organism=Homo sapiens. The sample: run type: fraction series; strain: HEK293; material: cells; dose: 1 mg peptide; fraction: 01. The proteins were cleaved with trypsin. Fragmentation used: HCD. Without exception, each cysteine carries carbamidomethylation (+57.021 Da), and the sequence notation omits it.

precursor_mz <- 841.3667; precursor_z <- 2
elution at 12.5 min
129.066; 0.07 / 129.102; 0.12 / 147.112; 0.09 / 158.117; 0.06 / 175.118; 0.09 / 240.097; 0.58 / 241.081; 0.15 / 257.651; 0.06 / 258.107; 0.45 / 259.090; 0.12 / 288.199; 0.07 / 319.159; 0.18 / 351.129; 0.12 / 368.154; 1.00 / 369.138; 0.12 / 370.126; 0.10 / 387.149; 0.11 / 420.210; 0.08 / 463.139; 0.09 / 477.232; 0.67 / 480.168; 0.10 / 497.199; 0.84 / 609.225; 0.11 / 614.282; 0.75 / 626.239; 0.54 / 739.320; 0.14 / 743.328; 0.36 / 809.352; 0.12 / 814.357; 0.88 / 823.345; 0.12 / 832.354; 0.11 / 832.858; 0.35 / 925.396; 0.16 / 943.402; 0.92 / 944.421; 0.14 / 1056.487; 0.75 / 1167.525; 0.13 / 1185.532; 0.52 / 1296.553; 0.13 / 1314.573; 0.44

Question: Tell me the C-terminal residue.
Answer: That is lysine (K).

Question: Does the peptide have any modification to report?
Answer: Yes, it has cyclisation to pyroglutamate on the N-terminus.

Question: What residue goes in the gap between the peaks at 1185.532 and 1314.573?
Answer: The gap comes to 129.041. The residue that fits is glutamate (E), residue mass 129.043.

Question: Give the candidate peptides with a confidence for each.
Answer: (pyro)-QQQEELEAEHGTGDK [0.99]

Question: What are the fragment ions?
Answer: 147.11 y1 | 319.16 y3 | 420.21 y4 | 477.23 y5 | 614.28 y6 | 743.33 y7 | 814.36 y8 | 943.40 y9 | 1056.49 y10 | 1185.53 y11 | 1314.57 y12 | 240.10 b2 | 368.15 b3 | 497.20 b4 | 626.24 b5 | 739.32 b6 | 129.10 y1-H2O | 925.40 y9-H2O | 1167.53 y11-H2O | 1296.55 y12-H2O | 351.13 b3-NH3 | 480.17 b4-NH3 | 832.35 precursor-H2O^2 | 832.86 precursor-NH3^2 | 241.08 internal EE-H2O | 258.11 internal QE | 259.09 internal EE | 369.14 internal QEE-H2O | 387.15 internal QEE

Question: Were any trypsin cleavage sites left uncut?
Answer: Zero.

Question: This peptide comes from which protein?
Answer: Bystin (BYSL, Q13895), residues 64 to 78.

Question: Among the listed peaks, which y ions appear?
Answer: y1, y3, y4, y5, y6, y7, y8, y9, y10, y11 and y12.

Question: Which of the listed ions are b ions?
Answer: b2, b3, b4, b5 and b6.